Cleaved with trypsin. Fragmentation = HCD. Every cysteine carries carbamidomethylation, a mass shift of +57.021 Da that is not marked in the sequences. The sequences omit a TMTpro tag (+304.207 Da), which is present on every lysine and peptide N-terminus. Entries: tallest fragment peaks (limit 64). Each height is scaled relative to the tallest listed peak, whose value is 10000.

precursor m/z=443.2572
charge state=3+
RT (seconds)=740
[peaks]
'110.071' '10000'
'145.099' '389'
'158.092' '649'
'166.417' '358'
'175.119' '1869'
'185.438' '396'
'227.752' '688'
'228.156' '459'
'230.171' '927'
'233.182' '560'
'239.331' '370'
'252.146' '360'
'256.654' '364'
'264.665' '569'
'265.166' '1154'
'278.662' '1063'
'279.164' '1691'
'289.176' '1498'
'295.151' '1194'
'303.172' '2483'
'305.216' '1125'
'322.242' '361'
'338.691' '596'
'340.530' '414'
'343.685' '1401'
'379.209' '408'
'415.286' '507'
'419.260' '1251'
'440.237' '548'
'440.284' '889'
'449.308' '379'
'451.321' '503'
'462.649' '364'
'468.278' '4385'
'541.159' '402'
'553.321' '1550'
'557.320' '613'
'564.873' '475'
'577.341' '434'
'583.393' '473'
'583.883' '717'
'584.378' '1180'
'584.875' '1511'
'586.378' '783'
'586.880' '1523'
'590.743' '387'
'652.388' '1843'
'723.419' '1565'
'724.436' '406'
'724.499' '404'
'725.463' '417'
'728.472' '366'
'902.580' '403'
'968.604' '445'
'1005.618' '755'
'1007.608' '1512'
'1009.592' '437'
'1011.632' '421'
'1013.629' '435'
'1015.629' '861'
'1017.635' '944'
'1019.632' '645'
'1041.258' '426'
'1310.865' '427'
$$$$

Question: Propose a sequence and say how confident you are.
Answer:
1) YHAVLQHR [0.99]

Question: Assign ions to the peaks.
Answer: imm. H at 110.07; y_1-NH3 at 158.09; y_1 at 175.12; y_2-NH3 at 295.15; b_2++ at 303.17; whole tag at 305.22; b_3++ at 338.69; int. LQH at 379.21; y_3 at 440.24; a_1 at 440.28; b_1 at 468.28; y_4 at 553.32; a_2 at 577.34; y_5 at 652.39; y_6 at 723.42

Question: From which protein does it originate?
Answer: Kanadaptin (SLC4A1AP, Q9BWU0), residues 155 to 162.